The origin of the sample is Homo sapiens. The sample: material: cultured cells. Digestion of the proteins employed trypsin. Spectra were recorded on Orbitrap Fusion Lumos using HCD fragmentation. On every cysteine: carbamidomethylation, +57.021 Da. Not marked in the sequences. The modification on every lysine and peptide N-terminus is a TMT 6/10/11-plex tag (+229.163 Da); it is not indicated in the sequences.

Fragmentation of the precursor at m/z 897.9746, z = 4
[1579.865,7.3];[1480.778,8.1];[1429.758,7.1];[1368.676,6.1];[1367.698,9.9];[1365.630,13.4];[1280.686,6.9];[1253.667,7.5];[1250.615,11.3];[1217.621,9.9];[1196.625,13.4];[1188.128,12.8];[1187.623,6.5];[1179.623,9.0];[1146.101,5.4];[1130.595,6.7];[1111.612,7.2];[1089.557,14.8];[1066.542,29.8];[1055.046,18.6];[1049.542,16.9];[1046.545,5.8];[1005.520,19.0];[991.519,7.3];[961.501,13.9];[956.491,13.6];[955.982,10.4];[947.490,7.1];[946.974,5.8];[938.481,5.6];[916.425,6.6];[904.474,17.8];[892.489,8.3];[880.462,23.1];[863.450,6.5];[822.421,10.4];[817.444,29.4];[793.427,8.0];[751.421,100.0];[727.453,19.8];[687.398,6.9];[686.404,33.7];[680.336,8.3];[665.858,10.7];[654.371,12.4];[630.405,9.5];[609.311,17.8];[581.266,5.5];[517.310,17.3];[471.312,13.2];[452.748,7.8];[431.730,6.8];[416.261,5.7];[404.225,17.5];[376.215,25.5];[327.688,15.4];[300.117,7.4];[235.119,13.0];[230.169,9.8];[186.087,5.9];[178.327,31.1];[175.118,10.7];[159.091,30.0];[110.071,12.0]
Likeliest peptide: LQSQMSGQQLVEQSHVVLSTLWEPHITQR
Probability correct: 99%
Other possibilities: none close
Elemental formula: C154[13C]4H255N44[15N]O48S | Monoisotopic mass: 3587.8721 Da | Mass error: -0.8 ppm | Share of listed intensity explained: 70% | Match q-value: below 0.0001 | From protein: Bifunctional coenzyme A synthase (COASY, Q13057) | Taxon: Homo sapiens | Precursor neutral mass: 3587.869 Da
Identified fragments:
[1579.865,7.3] y13;[1480.778,8.1] y12;[1429.758,7.1] b11;[1368.676,6.1] ?;[1367.698,9.9] y11;[1365.630,13.4] ?;[1280.686,6.9] y10;[1253.667,7.5] b21-17^2;[1250.615,11.3] ?;[1217.621,9.9] b9;[1196.625,13.4] b20-18^2;[1188.128,12.8] ?;[1187.623,6.5] ?;[1179.623,9.0] y9;[1146.101,5.4] b19-18^2;[1130.595,6.7] ?;[1111.612,7.2] ?;[1089.557,14.8] b8;[1066.542,29.8] y8;[1055.046,18.6] b17^2;[1049.542,16.9] ?;[1046.545,5.8] b17-17^2;[1005.520,19.0] b16^2;[991.519,7.3] ?;[961.501,13.9] b7;[956.491,13.6] b15^2 iso1;[955.982,10.4] b15^2;[947.490,7.1] ?;[946.974,5.8] b15-18^2;[938.481,5.6] ?;[916.425,6.6] ?;[904.474,17.8] b6;[892.489,8.3] ?;[880.462,23.1] y7;[863.450,6.5] y7-17;[822.421,10.4] ?;[817.444,29.4] b5;[793.427,8.0] ?;[751.421,100.0] y6;[727.453,19.8] ?;[687.398,6.9] ?;[686.404,33.7] b4;[680.336,8.3] ?;[665.858,10.7] ?;[654.371,12.4] y5;[630.405,9.5] ?;[609.311,17.8] ?;[581.266,5.5] ?;[517.310,17.3] y4;[471.312,13.2] b2;[452.748,7.8] ?;[431.730,6.8] y7-18^2;[416.261,5.7] ?;[404.225,17.5] y3;[376.215,25.5] y6^2;[327.688,15.4] y5^2;[300.117,7.4] ?;[235.119,13.0] internal PH;[230.169,9.8] tag ion;[186.087,5.9] internal GQ;[178.327,31.1] ?;[175.118,10.7] y1;[159.091,30.0] immonium W;[110.071,12.0] immonium H